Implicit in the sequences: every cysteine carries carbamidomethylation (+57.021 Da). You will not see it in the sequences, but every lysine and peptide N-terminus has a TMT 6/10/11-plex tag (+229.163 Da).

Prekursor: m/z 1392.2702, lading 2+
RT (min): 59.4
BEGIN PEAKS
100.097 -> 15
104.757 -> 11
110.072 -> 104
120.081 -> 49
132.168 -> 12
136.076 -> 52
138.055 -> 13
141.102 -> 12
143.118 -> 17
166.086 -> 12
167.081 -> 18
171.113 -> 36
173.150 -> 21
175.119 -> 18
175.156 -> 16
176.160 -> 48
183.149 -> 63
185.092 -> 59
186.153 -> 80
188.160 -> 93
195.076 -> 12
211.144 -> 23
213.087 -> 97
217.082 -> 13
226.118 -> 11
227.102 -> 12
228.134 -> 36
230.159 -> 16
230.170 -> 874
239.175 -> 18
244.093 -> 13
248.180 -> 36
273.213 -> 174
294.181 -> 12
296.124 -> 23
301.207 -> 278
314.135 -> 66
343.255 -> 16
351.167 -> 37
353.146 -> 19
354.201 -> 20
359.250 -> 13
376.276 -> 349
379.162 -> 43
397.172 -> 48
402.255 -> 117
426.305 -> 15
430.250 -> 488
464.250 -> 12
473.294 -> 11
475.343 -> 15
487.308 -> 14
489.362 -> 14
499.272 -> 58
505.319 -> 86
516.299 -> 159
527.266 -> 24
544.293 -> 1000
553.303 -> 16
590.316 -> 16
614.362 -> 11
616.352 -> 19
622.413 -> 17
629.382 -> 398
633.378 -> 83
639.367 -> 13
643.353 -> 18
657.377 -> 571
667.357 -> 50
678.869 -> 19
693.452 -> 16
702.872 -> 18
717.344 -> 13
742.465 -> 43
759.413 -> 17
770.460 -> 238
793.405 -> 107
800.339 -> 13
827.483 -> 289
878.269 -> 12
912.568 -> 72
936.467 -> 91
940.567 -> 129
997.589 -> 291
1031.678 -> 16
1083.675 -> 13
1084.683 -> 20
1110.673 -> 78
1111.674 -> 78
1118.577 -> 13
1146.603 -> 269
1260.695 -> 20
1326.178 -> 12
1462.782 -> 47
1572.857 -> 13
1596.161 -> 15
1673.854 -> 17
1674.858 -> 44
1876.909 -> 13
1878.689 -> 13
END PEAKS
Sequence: AENIIGLGLPDTTIPIE(+14.02)CQEK
How sure: strong, 90%
Calculated monoisotopic mass: 2782.5192 Da
Precursor mass error: +2.4 ppm
Bonds covered: 15 of 20
Source protein: Titin (Ttn, A2ASS6)
Measured neutral mass: 2782.526 Da
Assigned peaks: 544.293 -> b3 | 230.170 -> tag ion | 657.377 -> b4 | 430.250 -> b2 | 629.382 -> a4 | 376.276 -> y1 | 997.589 -> b8 | 827.483 -> b6 | 301.207 -> b1 | 1146.603 -> y7 | 770.460 -> b5 | 273.213 -> a1 | 516.299 -> a3 | 940.567 -> b7 | 402.255 -> a2 | 793.405 -> y4 | 213.087 -> internal PD | 936.467 -> y5 | 505.319 -> y2 | 633.378 -> y3 | 1111.674 -> b9 iso1 | 1110.673 -> b9 | 912.568 -> a7 | 314.135 -> internal PDT | 183.149 -> internal LP-CO | 185.092 -> internal PD-CO | 742.465 -> a5 | 228.134 -> internal NI | 171.113 -> internal IG | 527.266 -> b3-NH3 | 211.144 -> internal LP | 296.124 -> internal PDT-H2O | 354.201 -> internal PIE(+14.02) | 616.352 -> y3-NH3 | 1673.854 -> y12 | 143.118 -> internal IG-CO | 487.308 -> y2-H2O | 217.082 -> internal DT | 639.367 -> b4-H2O | 244.093 -> internal EN | 359.250 -> y1-NH3

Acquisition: Organism of origin: Mus musculus. Recorded for this sample: strain: C57BL/6 background; material: tibialis anterior muscle; health: mixed: healthy and Duchenne muscular dystrophy models; time: 16 weeks of age; multiplexed genotypes: wild type, mdx, mdx52 (3 mice each); fraction: IEF fraction 23. The digest was prepared with trypsin. Note that the data were acquired on Q Exactive with HCD fragmentation.